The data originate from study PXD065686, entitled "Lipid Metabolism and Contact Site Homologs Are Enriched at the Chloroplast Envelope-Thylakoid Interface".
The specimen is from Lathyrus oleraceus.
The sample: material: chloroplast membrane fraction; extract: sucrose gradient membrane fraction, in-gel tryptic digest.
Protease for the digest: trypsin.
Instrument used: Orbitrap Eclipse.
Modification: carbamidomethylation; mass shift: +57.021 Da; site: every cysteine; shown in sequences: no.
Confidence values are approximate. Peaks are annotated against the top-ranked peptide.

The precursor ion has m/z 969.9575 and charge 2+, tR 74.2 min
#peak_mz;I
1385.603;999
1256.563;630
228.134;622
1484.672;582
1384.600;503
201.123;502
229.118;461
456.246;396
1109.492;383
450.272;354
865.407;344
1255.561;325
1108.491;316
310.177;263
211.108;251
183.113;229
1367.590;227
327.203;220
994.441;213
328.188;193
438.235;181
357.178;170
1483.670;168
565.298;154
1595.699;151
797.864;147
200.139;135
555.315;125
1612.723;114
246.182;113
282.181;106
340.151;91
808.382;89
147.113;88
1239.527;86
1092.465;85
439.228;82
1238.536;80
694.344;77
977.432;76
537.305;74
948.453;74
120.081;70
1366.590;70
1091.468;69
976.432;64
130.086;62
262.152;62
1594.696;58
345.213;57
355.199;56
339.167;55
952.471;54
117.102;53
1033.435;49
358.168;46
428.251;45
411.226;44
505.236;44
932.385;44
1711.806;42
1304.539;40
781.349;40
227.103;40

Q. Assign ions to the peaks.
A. Imm-F at 120.08, y1-NH3 at 130.09, y1 at 147.11, int(VQ-CO) at 200.14, a2 at 201.12, b2-H2O at 211.11, int(VQ) at 228.13, b2 at 229.12, y2 at 246.18, b3-H2O at 310.18, int(VVQ) at 327.20, b3 at 328.19, int(QVE-H2O) at 339.17, int(QVE) at 357.18, a4 at 428.25, b4-H2O at 438.24, y4 at 450.27, b4 at 456.25, b5-H2O at 537.31, b5 at 555.32, y5 at 565.30, y6 at 694.34, y7 at 808.38, y8 at 865.41, y9-H2O at 976.43, y9-H2O isotope at 977.43, y9 at 994.44, y10-NH3 at 1091.47, y10-NH3 isotope at 1092.47, y10 at 1108.49, y10 isotope at 1109.49, y11-NH3 at 1238.54, y11 at 1255.56, y12-H2O at 1366.59, y12 at 1384.60, y13 at 1483.67, y14-NH3 at 1594.70

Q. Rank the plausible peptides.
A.
1) EVVQVEFNEGNEDGFVK (confidence 99%)

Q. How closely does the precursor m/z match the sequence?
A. Computed m/z 969.9576, giving -0.1 ppm error.

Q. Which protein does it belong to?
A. Rhodanese-like domain-containing protein 4A, chloroplastic (KIW84_033341, A0A9D4Y0E4, Pisum sativum), residues 167 to 183.